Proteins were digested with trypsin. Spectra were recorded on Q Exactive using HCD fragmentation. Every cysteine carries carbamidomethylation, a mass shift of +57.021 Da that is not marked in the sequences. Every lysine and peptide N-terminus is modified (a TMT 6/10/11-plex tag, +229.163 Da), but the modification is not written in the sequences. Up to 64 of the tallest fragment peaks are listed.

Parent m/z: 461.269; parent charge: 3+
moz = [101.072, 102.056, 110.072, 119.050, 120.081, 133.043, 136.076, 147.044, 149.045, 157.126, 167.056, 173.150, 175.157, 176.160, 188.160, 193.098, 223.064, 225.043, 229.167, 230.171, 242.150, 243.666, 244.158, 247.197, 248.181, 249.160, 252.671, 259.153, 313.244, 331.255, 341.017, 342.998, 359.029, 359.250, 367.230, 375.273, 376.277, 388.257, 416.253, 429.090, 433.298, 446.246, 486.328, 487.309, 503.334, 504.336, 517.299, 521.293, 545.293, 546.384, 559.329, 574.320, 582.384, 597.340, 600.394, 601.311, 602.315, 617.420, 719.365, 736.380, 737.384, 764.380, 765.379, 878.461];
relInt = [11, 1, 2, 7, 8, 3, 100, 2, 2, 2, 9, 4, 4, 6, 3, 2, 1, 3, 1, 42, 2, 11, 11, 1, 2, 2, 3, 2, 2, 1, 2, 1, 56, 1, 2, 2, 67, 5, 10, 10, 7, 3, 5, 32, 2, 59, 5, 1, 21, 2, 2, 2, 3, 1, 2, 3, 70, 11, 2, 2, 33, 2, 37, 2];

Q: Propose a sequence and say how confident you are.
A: WEGYLQK
Estimated probability: 99%

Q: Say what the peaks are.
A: immonium Y at 136.076; b3 at 602.315; y1 at 376.277; y2 at 504.336; whole tag at 230.171; b4 at 765.379; a4 at 737.384; y2-NH3 at 487.309; b2 at 545.293; y3 at 617.420; y2-NH3++ at 244.158; immonium Q at 101.072; b1 at 416.253; a2 at 517.299; a1 at 388.257; y2-H2O at 486.328; y2++ at 252.671; b5 at 878.461; LQ internal at 242.150; a3 at 574.320; y3-NH3 at 600.394; y1-NH3 at 359.250; immonium E at 102.056

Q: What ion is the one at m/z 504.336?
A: m/z 504.336 is labelled y2, which refers to the last 2 residues (QK), charge 1+.